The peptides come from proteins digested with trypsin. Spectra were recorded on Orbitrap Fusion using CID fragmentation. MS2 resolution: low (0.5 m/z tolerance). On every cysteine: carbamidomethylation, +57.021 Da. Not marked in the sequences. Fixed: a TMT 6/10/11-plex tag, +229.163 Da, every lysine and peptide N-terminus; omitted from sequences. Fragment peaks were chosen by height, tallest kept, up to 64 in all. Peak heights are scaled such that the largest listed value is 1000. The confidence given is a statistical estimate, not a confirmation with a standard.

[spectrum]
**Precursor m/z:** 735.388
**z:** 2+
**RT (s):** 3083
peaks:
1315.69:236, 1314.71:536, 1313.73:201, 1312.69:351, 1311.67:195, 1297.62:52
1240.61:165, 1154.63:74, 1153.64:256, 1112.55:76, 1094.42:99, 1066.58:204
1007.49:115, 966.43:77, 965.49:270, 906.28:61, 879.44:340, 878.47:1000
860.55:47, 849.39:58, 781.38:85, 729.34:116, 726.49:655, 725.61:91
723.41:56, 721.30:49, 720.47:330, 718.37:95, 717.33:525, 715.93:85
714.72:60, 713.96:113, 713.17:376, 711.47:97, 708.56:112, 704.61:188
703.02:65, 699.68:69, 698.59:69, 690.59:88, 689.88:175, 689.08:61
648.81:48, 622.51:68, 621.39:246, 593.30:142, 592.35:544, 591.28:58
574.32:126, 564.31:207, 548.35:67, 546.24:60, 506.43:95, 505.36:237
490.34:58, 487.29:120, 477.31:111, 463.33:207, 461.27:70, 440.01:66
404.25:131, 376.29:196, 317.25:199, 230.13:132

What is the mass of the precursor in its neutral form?
Subtract 1.00728 from the m/z and multiply the result by 2: 1468.761 Da.

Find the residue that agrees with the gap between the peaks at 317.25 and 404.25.
A difference of 87.00 is observed; it matches serine (S), residue mass 87.03.

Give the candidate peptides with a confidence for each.
* SSTSPCGTSK (0.99)

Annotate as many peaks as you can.
mz,ion
463.33,y2 +SK
621.39,y4 +GT
781.38,y5 +C
878.47,y6 +P
440.01,y6++
965.49,y7 +S
1066.58,y8 +T
1153.64,y9 +S
317.25,b1 +S
404.25,b2 +S
505.36,b3 +T
592.35,b4 +S
849.39,b6 +PC
1007.49,b8 +GT
1094.42,b9 +S
860.55,y6-H2O
487.29,b3-H2O
574.32,b4-H2O
477.31,a3
376.29,y1 or a2
564.31,y3 or a4
726.49,precursor-H2O++
506.43,b3 M+1
593.30,b4 M+1
622.51,y4 M+1
879.44,y6 M+1
966.43,y7 M+1
1154.63,y9 M+1

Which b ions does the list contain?
b1, b2, b3, b4, b6, b8 and b9.

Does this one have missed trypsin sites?
None.